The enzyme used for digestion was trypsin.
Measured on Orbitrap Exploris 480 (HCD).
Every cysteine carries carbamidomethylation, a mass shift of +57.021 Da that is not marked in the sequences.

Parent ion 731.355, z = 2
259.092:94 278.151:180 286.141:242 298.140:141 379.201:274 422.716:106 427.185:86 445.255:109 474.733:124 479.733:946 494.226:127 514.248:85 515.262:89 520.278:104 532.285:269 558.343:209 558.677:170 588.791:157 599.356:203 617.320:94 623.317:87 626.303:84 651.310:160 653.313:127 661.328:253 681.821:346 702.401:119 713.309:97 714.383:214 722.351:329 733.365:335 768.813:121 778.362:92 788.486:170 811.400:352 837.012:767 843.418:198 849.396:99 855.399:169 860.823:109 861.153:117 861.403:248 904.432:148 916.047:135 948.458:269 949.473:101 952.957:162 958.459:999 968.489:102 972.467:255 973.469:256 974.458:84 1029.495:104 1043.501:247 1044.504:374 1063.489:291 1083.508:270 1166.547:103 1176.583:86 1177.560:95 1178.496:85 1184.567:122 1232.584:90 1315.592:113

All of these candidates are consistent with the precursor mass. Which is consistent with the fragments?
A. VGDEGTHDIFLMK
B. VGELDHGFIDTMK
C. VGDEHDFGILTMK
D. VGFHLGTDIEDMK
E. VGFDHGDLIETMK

Selected: B, VGELDHGFIDTMK. b and y ions matched in the spectrum: 5 for A, 19 for B, 7 for C, 5 for D and 8 for E.

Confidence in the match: confident
Fragment annotation: 278.15 y2 | 379.20 y3 | 494.23 y4 | 811.40 y7 | 948.46 y8 | 474.73 y8^2 | 1063.49 y9 | 1176.58 y10 | 588.79 y10^2 | 653.31 y11^2 | 681.82 y12^2 | 286.14 b3 | 514.25 b5 | 651.31 b6 | 855.40 b8 | 968.49 b9 | 1083.51 b10 | 1184.57 b11 | 1315.59 b12 | 1166.55 b11-H2O | 623.32 a6 | 722.35 parent-H2O^2
Apparently also in the isolation window: GMPPPPPLDEEAPEAESAQAR (3+, m/z 730.34): 445.26 y4 | 532.29 y5 | 661.33 y6 | 861.40 y8 | 958.46 y9 | 1029.50 y10